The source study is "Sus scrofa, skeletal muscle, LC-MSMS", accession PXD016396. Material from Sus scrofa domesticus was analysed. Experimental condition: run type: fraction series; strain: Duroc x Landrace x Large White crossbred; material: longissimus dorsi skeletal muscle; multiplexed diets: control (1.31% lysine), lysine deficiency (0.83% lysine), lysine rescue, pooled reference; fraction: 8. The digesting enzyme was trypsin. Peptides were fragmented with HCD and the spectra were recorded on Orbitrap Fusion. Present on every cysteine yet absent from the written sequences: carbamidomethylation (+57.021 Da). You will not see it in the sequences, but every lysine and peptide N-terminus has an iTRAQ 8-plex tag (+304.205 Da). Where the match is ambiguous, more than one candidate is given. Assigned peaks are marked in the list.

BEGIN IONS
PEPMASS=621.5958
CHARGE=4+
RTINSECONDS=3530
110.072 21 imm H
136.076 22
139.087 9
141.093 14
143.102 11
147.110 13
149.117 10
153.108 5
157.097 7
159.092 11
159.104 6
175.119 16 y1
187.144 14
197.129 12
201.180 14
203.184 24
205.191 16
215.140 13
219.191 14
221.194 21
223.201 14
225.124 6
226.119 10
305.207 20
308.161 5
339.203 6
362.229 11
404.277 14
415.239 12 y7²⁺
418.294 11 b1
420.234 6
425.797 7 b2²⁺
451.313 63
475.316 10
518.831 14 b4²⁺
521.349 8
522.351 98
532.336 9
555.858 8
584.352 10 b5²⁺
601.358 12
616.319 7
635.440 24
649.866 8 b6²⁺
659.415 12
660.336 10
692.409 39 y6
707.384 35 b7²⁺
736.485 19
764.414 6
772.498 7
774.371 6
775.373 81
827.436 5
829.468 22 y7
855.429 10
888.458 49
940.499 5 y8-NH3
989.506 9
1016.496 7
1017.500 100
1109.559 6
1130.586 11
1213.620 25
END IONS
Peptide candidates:
#1 LKGEMMDLQHGSLFLR [very high, 99%]
Precursor mass error: -4.4 ppm
Explained intensity: 18%
Observed mass: 2482.354 Da
Order taken from the database: G3-E4, L8-Q9, G11-L15